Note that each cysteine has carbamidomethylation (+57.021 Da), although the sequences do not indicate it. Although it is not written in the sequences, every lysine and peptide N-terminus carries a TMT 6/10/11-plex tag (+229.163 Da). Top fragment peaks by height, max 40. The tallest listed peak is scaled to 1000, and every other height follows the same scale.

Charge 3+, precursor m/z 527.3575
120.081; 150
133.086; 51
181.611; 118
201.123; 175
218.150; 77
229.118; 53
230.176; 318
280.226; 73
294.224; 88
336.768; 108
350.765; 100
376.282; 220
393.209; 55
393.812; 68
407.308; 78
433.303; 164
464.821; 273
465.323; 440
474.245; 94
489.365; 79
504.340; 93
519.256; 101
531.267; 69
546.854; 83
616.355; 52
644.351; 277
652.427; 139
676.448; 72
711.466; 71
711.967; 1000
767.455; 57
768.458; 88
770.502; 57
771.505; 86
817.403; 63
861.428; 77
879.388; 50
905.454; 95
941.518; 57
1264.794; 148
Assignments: 294.224 (b1^2), 350.765 (b2^2), 376.282 (y1), 407.308 (b3^2), 464.821 (b4^2), 489.365 (y2), 652.427 (y3), 767.455 (y4)
Proposed peptide: KIIDYIK (tentative); alternatively KLLDYLK (speculative)
These differ only by I and L, which have the same mass.

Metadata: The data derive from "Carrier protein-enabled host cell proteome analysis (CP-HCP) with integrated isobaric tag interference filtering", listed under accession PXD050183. Sampled organism(s): Escherichia coli. The sample: strain: DH5-alpha; material: cell lysate digest; medium: LB broth. The protein sample was treated with trypsin for digestion. Which instrument and fragmentation? Orbitrap Fusion and HCD.